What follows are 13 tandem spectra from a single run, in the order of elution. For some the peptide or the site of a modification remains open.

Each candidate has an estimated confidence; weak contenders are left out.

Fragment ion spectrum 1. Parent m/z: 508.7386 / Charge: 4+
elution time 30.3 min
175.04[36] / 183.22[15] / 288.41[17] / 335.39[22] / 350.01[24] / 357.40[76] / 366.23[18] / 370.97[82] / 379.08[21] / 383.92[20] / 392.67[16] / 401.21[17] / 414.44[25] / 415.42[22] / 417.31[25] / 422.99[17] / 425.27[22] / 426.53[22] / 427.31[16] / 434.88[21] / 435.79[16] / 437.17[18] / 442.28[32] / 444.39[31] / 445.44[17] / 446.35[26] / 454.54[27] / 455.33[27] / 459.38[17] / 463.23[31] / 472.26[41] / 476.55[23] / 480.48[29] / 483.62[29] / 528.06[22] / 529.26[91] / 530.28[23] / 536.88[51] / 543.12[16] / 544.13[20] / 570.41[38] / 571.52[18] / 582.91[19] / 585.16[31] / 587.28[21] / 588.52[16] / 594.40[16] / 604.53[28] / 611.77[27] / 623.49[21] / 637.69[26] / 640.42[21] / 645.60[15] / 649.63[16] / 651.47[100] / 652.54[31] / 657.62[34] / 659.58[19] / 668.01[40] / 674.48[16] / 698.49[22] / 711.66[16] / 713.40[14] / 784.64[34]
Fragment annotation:
175.04: y1
350.01: b6 2+
434.88: y6 2+ or b11 3+
463.23: y7 2+
472.26: y3
529.26: y4
530.28: y4 iso1
536.88: y8 2+
570.41: b5
571.52: b5 iso1
582.91: b10 2+
594.40: y9 2+
651.47: b11 2+
668.01: y10 2+
698.49: b6
Best candidate: LGRNEKFDFGHW[Oxidation]GHC[Carbamidomethyl]R (fairly high)
Matched intensity: 32%
Bonds covered: 10 of 15
Residues whose order the peaks leave open: L1-E5, H14-C15

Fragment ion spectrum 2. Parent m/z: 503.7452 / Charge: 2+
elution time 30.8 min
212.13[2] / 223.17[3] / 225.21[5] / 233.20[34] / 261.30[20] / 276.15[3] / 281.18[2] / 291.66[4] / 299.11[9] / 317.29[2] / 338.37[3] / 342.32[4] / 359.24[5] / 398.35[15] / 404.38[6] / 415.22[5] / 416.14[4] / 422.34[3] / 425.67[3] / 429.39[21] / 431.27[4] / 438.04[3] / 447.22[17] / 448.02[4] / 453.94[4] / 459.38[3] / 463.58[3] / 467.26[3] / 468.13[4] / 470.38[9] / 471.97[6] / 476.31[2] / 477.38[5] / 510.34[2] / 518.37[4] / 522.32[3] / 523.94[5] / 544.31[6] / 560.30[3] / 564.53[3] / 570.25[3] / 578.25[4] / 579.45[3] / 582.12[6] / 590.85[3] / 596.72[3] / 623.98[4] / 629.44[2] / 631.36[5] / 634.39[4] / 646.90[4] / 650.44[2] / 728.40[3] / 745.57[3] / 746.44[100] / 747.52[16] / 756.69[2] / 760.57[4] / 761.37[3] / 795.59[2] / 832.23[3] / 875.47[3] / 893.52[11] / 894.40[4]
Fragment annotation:
233.20: a2
261.30: b2
359.24: b3-NH3
429.39: y4
447.22: y8 2+
544.31: y5
560.30: b5-H2O
578.25: b5
631.36: y6
728.40: y7-H2O
746.44: y7
747.52: y7 iso1
875.47: y8-H2O
893.52: y8
894.40: y8 iso1
Best candidate: IFN[Deamidated]SDGPQK (high)
Matched intensity: 57%
Bonds covered: 5 of 8
Residues whose order the peaks leave open: G6-K9

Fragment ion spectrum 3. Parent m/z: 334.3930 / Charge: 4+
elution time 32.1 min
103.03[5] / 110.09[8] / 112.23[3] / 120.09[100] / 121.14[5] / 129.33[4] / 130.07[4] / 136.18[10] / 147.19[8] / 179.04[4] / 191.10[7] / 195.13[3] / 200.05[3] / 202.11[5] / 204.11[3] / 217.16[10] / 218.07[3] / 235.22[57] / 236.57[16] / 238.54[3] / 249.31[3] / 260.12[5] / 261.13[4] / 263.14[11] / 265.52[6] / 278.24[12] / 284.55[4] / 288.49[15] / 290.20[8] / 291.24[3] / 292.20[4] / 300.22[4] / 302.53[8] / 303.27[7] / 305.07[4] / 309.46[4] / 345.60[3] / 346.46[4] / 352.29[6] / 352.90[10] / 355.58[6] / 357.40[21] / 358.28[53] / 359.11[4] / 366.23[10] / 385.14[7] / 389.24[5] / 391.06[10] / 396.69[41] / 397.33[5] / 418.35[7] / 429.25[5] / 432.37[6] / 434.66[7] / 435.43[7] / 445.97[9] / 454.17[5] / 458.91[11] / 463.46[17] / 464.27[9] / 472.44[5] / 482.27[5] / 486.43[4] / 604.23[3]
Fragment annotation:
110.09: imm. H
120.09: imm. F
235.22: a2
236.57: y3 2+
263.14: b2
290.20: y6 3+
358.28: y8 3+
366.23: y5 2+
396.69: y9 3+
463.46: y7 2+
604.23: b5
Best candidate: FDFGHW[Oxidation]GHC[Carbamidomethyl]R (low)

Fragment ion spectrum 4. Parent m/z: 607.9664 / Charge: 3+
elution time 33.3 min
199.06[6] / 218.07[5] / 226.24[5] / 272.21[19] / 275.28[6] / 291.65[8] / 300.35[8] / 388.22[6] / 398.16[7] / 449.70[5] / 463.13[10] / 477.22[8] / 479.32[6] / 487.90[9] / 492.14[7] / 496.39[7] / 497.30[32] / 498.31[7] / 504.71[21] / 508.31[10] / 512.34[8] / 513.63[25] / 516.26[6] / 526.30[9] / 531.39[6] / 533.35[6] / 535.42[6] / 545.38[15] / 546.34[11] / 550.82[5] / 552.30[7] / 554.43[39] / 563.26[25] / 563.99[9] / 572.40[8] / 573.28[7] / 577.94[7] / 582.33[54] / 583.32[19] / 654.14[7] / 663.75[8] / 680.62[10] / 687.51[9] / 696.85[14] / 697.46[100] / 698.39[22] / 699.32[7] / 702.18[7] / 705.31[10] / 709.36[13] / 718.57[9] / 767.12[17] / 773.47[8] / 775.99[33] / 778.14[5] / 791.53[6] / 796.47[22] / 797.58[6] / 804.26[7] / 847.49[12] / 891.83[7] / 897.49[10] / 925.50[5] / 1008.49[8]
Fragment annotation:
272.21: y2
291.65: y5 2+
463.13: b7 2+
479.32: b4-H2O
497.30: b4
498.31: b4 iso1
513.63: b8 2+ or y9 2+
554.43: b9-H2O 2+
563.26: b9 2+
582.33: y5
583.32: y5 iso1
697.46: y6
698.39: y6 iso1
767.12: b13-H2O 2+
775.99: b13 2+
796.47: y7 or b6
897.49: y8
925.50: b7
1008.49: b8-H2O
Best candidate: RNPEPW[Oxidation]ETVDPNVPR (low); RNPEP[Oxidation]WETVDPNVPR (very low)
Positional isomers that this scan does not fully resolve.

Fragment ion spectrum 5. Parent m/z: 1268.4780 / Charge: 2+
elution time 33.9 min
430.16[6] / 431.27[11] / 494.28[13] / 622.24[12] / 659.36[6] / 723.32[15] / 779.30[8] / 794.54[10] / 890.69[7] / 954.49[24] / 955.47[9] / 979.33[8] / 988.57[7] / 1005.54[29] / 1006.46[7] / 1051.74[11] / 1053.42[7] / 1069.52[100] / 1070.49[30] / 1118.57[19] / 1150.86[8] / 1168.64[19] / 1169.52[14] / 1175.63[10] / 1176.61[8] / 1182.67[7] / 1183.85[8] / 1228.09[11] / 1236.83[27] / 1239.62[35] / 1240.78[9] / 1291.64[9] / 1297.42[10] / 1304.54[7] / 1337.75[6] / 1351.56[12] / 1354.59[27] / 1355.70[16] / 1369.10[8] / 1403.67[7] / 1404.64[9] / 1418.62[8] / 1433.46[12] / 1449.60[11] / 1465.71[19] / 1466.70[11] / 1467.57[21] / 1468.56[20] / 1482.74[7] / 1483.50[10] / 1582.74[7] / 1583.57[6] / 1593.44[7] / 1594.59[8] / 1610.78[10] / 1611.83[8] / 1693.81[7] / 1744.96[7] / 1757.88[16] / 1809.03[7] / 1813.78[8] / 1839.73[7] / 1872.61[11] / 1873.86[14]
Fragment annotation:
494.28: y4
622.24: y5
723.32: y6
794.54: y7
954.49: y8
955.47: y8 iso1
1069.52: y9
1070.49: y9 iso1
1118.57: y19 2+
1168.64: y10
1169.52: y10 iso1
1239.62: y11
1240.78: y11 iso1
1297.42: b11
1351.56: b12-NH3
1354.59: y12
1355.70: y12 iso1
1449.60: b13-H2O
1465.71: y13-NH3
1466.70: y13-NH3 iso1
1467.57: b13
1468.56: b13 iso1
1482.74: y13
1582.74: b14
1583.57: b14 iso1
1610.78: y14
1611.83: y14 iso1
1813.78: b16
1839.73: y16-NH3
Best candidate: NADM[Dioxidation]SEDMQQDAVDC[Carbamidomethyl]ATQAM[Oxidation]EK (medium); NADMSEDM[Dioxidation]QQDAVDC[Carbamidomethyl]ATQAM[Oxidation]EK (very low)
Positional isomers that this scan does not fully resolve.
Taxon: Sus scrofa

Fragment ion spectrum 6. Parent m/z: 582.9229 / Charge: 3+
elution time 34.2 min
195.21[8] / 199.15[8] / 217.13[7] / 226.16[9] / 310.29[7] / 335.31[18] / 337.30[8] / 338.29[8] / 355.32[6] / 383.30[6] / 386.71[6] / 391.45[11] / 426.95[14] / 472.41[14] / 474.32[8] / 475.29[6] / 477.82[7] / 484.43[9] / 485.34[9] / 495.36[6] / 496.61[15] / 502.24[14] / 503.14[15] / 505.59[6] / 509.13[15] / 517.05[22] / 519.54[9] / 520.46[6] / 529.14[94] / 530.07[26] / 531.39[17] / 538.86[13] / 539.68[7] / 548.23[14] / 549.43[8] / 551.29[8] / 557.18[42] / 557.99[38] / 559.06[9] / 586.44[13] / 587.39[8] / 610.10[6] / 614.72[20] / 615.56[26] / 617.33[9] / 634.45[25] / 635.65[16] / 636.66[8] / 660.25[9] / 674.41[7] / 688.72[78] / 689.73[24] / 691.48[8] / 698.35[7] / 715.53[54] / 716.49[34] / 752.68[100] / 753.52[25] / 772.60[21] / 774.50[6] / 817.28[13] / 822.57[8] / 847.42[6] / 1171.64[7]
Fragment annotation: none
Best candidate: unknown

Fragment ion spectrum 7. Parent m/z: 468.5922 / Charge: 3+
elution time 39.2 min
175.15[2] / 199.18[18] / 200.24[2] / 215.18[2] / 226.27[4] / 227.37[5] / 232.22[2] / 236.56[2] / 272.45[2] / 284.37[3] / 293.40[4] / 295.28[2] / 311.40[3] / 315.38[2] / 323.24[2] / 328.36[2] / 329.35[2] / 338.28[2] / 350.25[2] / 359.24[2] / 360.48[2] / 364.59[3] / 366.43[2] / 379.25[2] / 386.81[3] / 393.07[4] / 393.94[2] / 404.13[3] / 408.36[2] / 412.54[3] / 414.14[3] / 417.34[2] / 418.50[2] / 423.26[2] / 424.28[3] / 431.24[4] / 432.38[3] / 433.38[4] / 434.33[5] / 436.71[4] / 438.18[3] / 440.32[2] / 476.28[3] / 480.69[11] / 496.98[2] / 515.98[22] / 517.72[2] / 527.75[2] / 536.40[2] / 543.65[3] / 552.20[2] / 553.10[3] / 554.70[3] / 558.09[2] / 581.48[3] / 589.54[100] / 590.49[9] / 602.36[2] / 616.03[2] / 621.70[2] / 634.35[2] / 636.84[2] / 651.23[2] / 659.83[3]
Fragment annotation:
175.15: y1
199.18: a2
232.22: y2
404.13: y3
480.69: y8 2+
515.98: y9 2+
589.54: y10 2+
Best candidate: LIFAGKQLED[Carbamidomethyl]GR (low); LIFAGK[Carbamidomethyl]QLEDGR (very low); LIFAGKQLE[Carbamidomethyl]DGR (very low)
Positional isomers that this scan does not fully resolve.

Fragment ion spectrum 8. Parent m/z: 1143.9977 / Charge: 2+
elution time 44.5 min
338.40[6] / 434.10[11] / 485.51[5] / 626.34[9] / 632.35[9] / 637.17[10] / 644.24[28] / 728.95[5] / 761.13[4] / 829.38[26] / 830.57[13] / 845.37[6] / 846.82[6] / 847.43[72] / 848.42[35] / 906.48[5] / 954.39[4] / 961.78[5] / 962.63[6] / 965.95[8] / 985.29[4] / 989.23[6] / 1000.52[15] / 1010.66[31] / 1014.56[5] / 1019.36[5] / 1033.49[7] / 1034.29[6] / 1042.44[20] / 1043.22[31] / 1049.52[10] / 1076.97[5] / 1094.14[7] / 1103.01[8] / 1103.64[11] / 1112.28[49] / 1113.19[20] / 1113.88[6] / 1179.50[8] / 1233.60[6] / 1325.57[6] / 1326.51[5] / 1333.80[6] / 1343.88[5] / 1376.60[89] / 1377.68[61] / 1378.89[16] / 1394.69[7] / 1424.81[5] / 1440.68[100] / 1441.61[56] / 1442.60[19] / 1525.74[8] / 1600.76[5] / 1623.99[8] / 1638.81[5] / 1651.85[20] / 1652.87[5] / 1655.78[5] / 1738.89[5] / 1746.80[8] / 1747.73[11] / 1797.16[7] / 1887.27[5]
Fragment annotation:
338.40: b3
632.35: b5
637.17: y6
829.38: y8-H2O
830.57: y8-H2O iso1
847.43: y8
848.42: y8 iso1
1042.44: b17 2+
1049.52: b8
1325.57: b10
1326.51: b10 iso1
1376.60: y12-H2O
1377.68: y12-H2O iso1
1394.69: y12
1440.68: b11
1441.61: b11 iso1
1638.81: y14-NH3
1655.78: y14
Best candidate: SHLFFC[Carbamidomethyl]TREM[Oxidation]DPIC[Carbamidomethyl]GTN[Deamidated]GK (medium)

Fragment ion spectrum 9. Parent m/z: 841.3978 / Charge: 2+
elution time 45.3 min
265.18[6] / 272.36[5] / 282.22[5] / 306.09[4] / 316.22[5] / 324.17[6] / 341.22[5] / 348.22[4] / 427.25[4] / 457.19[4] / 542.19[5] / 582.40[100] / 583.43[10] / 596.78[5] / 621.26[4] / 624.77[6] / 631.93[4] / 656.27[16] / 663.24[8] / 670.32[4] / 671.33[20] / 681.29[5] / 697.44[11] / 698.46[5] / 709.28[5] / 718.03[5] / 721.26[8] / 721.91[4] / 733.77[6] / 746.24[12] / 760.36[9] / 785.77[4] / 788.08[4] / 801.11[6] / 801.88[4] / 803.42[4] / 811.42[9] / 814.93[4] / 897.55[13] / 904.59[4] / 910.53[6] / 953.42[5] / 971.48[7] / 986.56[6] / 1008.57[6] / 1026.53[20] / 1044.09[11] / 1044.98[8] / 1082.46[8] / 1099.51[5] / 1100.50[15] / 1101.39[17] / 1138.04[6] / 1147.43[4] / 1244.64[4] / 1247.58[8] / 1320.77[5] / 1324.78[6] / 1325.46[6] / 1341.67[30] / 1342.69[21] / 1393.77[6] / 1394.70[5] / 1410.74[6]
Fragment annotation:
272.36: y2
324.17: b3-NH3
341.22: b3
582.40: y5
583.43: y5 iso1
656.27: b5
671.33: y11 2+
697.44: y6
698.46: y6 iso1
897.55: y8
1008.57: y9-H2O
1026.53: y9
1082.46: b9-H2O
1100.50: b9
1244.64: y10
1341.67: y11
1342.69: y11 iso1
1410.74: b12
Best candidate: NPEPW[Dioxidation]ETVDPNVPR (fairly high)
Matched intensity: 52%
Bonds covered: 7 of 13
Residues whose order the peaks leave open: N1-E3, T7-V8, P10-V12, P13-R14

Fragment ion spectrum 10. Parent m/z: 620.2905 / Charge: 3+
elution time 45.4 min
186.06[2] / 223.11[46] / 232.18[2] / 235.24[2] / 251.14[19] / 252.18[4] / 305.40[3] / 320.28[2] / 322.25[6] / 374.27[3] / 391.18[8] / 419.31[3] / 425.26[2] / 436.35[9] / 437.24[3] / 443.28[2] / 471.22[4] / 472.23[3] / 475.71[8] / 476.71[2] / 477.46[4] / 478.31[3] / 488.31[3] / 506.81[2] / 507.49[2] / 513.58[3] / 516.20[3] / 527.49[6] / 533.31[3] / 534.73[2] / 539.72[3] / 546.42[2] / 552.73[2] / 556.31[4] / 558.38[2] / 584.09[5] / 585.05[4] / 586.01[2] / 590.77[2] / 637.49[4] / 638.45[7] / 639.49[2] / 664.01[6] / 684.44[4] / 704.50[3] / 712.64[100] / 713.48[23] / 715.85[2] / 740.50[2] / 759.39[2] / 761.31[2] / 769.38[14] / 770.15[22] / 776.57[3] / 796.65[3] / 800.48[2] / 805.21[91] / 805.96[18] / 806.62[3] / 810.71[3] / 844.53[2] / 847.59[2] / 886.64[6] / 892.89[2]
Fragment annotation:
223.11: a2
232.18: y2
251.14: b2
322.25: b3
436.35: b4
437.24: b4 iso1
475.71: y11 3+
527.49: y8 2+
533.31: b5
584.09: y9 2+
664.01: y10 2+
712.64: y11 2+
769.38: y12 2+
805.21: y13 2+
886.64: y14 2+
Best candidate: SYANPC[Carbamidomethyl]IFC[Carbamidomethyl]SEK[Carbamidomethyl]LGR (low); SYANPC[Carbamidomethyl]IFC[Carbamidomethyl]SE[Carbamidomethyl]KLGR (very low)
Positional isomers that this scan does not fully resolve.

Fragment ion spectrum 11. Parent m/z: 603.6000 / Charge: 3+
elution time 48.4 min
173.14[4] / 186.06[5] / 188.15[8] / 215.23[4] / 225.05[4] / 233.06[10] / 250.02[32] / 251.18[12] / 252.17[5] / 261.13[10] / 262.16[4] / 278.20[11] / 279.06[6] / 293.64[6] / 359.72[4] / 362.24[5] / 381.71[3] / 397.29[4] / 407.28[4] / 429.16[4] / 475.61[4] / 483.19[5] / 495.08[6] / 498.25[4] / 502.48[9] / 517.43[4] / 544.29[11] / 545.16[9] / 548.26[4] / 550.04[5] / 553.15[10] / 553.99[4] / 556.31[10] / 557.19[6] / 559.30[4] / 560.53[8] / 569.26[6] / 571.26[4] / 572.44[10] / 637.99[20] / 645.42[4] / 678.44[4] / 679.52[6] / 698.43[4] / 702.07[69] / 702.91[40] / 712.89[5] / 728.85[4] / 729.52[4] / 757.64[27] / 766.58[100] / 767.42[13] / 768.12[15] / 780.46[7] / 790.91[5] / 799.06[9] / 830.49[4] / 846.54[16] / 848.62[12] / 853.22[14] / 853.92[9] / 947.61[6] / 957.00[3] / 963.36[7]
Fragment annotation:
250.02: a2
261.13: b2-NH3
278.20: b2
407.28: b3
556.31: y8 2+
637.99: y9 2+
698.43: b6
702.07: y11 2+
766.58: y12 2+
Best candidate: NYEGAYREW[Dioxidation]FQKEG (very low)

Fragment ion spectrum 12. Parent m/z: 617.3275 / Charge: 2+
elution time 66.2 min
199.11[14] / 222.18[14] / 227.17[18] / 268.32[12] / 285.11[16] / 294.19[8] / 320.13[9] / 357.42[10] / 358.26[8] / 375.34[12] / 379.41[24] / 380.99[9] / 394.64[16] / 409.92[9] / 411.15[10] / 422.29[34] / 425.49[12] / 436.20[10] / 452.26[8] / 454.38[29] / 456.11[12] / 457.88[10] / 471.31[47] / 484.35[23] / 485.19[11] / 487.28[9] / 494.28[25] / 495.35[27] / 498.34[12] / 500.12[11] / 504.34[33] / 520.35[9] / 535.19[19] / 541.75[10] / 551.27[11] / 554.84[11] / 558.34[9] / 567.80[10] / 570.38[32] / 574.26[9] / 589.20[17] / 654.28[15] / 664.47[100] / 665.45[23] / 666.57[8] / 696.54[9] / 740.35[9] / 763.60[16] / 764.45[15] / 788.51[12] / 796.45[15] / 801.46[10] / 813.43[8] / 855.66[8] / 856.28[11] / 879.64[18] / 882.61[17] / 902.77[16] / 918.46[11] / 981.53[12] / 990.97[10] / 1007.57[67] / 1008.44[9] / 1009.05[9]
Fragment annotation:
227.17: b2
379.41: y3
454.38: b4-NH3
471.31: b4
494.28: y4
504.34: y9 2+
570.38: b5
664.47: y6
665.45: y6 iso1
763.60: y7
855.66: b8
1007.57: y9
1008.44: y9 iso1
Best candidate: LLQ[Deamidated]DVGLDGFR (fairly high)
Matched intensity: 40%
Bonds covered: 5 of 10
Residues whose order the peaks leave open: Q3-D4, G6-L7, G9-R11

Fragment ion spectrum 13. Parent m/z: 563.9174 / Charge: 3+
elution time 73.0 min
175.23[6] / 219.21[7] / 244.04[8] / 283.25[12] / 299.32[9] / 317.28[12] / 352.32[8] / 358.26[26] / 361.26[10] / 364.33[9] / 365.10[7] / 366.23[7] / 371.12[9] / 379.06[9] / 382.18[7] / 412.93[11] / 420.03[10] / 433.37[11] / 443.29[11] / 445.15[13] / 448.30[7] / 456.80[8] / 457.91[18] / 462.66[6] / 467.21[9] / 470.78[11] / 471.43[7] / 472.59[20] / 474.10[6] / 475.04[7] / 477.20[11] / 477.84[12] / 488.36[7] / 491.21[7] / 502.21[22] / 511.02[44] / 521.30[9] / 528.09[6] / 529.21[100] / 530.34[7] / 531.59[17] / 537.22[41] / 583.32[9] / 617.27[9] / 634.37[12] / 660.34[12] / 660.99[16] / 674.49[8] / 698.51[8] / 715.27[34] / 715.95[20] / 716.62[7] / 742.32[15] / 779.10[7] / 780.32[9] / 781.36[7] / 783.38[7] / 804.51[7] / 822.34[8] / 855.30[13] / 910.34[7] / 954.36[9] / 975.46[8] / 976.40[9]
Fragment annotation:
175.23: y1
244.04: b2
358.26: y5 2+
420.03: b7 2+
488.36: b8 2+
502.21: b4-NH3
529.21: y4
530.34: y4 iso1
617.27: b5-NH3
634.37: b5
715.27: y5
975.46: b8
Best candidate: NEKFDFGHWGHC[Carbamidomethyl]R (medium)

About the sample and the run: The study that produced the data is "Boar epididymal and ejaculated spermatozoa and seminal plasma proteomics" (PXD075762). Sample organism: Sus scrofa domesticus. Cleaved with trypsin. Measured on LTQ Orbitrap Velos (CID). The fragment scans are low resolution (about ±0.5 m/z).